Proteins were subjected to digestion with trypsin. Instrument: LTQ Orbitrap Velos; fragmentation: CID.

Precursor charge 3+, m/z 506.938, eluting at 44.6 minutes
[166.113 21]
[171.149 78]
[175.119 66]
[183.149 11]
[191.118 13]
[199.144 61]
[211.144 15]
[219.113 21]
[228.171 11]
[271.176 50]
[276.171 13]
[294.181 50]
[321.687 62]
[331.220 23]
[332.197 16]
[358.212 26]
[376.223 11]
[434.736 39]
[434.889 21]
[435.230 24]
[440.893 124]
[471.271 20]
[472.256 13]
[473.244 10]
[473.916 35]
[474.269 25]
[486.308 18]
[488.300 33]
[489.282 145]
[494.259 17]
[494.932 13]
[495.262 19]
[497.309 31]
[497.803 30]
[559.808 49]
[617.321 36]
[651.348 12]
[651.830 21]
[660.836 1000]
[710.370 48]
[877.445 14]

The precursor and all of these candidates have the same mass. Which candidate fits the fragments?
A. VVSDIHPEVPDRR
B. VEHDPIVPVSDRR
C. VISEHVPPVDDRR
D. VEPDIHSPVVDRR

Candidate A: VVSDIHPEVPDRR. A count of matched b and y ions gives 12 for A, 5 for B, 4 for C and 4 for D.

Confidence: very strong, 99%
Fragment matches: y2^2 at 166.113, a2 at 171.149, y1 at 175.119, b2 at 199.144, y5^2 at 321.687, y2 at 331.220, y7^2 at 434.736, y11^3 at 440.893, y12^3 at 473.916, y8-18^2 at 494.259, y9^2 at 559.808, y10^2 at 617.321, b6 at 651.348, y11-18^2 at 651.830, y11^2 at 660.836, y12^2 at 710.370, b8 at 877.445